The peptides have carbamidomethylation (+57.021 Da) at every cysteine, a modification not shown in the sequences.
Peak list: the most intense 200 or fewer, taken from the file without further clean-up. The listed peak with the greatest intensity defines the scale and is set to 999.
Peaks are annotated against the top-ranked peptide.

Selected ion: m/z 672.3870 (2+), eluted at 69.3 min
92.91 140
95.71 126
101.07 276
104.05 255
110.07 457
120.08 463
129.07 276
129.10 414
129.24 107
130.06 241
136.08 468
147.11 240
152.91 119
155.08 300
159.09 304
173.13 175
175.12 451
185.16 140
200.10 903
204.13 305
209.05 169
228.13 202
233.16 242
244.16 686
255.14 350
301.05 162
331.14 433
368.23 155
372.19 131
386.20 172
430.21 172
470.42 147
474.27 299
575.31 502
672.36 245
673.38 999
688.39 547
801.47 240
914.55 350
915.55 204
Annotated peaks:
* 147.11 = y1+ +K
* 204.13 = y2+ +G
* 474.27 = y5+ +GNV
* 575.31 = y6+ +T
* 688.39 = y7+ +I
* 801.47 = y8+ +I
* 914.55 = y9+ +L
* 129.07 = b2+ +GA
* 200.10 = b3+ +A
* 331.14 = b4+ +M
* 430.21 = b5+ +V
* 129.10 = y1-H2O+
* 101.07 = a2+
* 372.19 = internal TGNV
* 386.20 = internal ITGN
* 104.05 = imm M
* 915.55 = y9+ 13C
Match: GAAMVLIITGNVGK
Posterior probability: 0.99
Next best: none in contention
Modifications: none | Monoisotopic mass: 1342.7643 Da | Mass error: -3.6 ppm | Matched intensity: 46% | Bond coverage: 10 of 13 | Precursor neutral mass: 1342.759 Da | Residues the ladder does not order: G1-A2, G10-V12

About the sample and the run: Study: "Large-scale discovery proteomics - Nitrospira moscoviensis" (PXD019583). The sample under study is from Nitrospira moscoviensis. Experimental condition: run type: fraction series; strain: M-1; genome: NZ_CP011801.1; material: cells; medium: NOB mineral salts medium with nitrite; setting: membrane bioreactor, steady state; extract: soluble protein fraction, high pH reversed-phase fractionated; fraction: high pH fraction 8. Cleaved with trypsin. Mass spectrometer used: Q Exactive.